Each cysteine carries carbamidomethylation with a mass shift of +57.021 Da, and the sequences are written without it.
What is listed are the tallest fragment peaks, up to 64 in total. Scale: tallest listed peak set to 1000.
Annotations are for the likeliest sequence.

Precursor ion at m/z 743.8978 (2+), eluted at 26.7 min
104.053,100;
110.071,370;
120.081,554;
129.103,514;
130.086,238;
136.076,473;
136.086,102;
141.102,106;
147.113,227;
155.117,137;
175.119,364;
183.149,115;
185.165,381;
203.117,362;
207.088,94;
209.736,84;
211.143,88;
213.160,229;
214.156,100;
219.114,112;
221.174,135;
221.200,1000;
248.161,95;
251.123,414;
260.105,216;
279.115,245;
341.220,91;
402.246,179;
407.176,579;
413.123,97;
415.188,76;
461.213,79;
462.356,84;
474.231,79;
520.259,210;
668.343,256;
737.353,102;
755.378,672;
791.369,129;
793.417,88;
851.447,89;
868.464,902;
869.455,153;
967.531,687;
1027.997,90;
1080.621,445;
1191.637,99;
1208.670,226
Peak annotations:
mz,ion
175.119,y1 +R
402.246,y4 +GGI
668.343,y6 +HE
755.378,y7 +S
868.464,y8 +I
967.531,y9 +V
1080.621,y10 +L
1208.670,y11 +Q
279.115,b2 +FM
407.176,b3 +Q
520.259,b4 +L
1191.637,y11-NH3
251.123,a2
185.165,int(LV-CO)
213.160,int(LV)
260.105,int(MQ)
341.220,int(QLV)
104.053,imm. M
110.071,imm. H
120.081,imm. F
First choice: FMQLVISHEGGIR [confident, 99%]
Modified residues: none | Chemical formula: C66H107N19O18S | Calculated monoisotopic mass: 1485.7762 Da | Mass error: +3.2 ppm | Matched intensity: 59% | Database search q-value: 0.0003 | Protein: Myosin-A (MyoA, Q8IDR3) | Protein positions: 251-263 | Protein's organism: Plasmodium falciparum | Residues whose order the peaks leave open: F1-M2, H8-E9, G10-I12

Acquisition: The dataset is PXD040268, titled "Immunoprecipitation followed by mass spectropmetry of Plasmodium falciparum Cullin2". Sampled organism(s): Plasmodium falciparum 3D7. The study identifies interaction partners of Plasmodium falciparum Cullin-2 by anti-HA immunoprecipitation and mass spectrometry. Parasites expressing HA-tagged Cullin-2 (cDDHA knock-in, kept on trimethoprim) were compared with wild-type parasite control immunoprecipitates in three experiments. Sample details: material: asexual blood-stage parasites (saponin-isolated); genotype: PfCullin-2-cDDHA knock-in (HA-tagged); treatment: bait PfCullin-2-HA; extract: anti-HA immunoprecipitate. Digestion was done with trypsin. These are HCD spectra acquired on Q Exactive HF.